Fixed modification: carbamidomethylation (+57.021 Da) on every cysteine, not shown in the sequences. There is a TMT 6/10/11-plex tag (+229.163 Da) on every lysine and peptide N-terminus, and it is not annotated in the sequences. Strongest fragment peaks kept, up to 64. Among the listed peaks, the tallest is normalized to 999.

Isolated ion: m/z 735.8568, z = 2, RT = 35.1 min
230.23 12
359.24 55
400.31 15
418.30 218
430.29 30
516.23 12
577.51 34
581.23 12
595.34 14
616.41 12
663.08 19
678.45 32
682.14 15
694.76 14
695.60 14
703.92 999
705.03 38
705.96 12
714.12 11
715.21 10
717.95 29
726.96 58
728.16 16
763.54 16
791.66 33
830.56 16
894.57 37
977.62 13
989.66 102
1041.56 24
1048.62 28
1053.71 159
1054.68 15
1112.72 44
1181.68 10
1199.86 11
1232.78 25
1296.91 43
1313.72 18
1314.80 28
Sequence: EAFTIM(ox)DQN(deam)R (prob. 95%)
Mods: oxidation on M6 and deamidation on N9; Calculated mass: 1469.7023 Da; Precursor mass error: -2.2 ppm
Marked peaks:
418.30	y3
894.57	y7
1041.56	y8
1112.72	y9
359.24	b1
430.29	b2
577.51	b3
678.45	b4
791.66	b5
1053.71	b7
1181.68	b8
1296.91	b9
726.96	p-H2O++
1054.68	b7 13C

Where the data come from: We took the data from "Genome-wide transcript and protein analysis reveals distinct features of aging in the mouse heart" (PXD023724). Sample organism: Mus musculus. Conditions of this sample: strain: Diversity Outbred; material: heart; mixed in run: 10 mice of ages 6, 12 and 18 months, both sexes. Protease: trypsin. Instrument: Orbitrap Fusion, CID. Fragment masses are of low resolution, good to about 0.5 m/z.